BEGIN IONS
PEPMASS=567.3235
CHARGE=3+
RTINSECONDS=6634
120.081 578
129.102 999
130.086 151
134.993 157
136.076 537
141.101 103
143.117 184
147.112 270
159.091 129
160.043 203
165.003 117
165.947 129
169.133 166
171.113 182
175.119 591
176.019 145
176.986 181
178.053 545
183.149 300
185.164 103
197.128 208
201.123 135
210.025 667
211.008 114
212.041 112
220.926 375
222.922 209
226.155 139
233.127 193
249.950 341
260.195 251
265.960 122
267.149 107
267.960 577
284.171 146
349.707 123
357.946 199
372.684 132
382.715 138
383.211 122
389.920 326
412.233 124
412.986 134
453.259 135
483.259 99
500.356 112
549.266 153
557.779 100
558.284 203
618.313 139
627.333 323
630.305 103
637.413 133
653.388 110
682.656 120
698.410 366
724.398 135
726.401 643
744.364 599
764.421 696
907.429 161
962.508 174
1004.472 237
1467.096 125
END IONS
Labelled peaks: 147.112 (y1 +K); 284.171 (y2 +H); 764.421 (y6); 382.715 (y6(2+)); 627.333 (b5); 726.401 (b6 +V); 412.233 (b7(2+) +P); 129.102 (y1-18); 130.086 (y1-17); 267.149 (y2-17); 698.410 (a6); 618.313 (int. PVFHH); 120.081 (immonium F); 159.091 (immonium W)
Ranking:
- QRVWGVPIPVFHHK - strong
Modified residues: none; Intensity explained: 31%; Backbone bonds with an ion: 6 of 13; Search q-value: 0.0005

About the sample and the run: Species listed for the study: Homo sapiens and Mus musculus. The digest was prepared with trypsin. The experiment used Q Exactive as its mass spectrometer.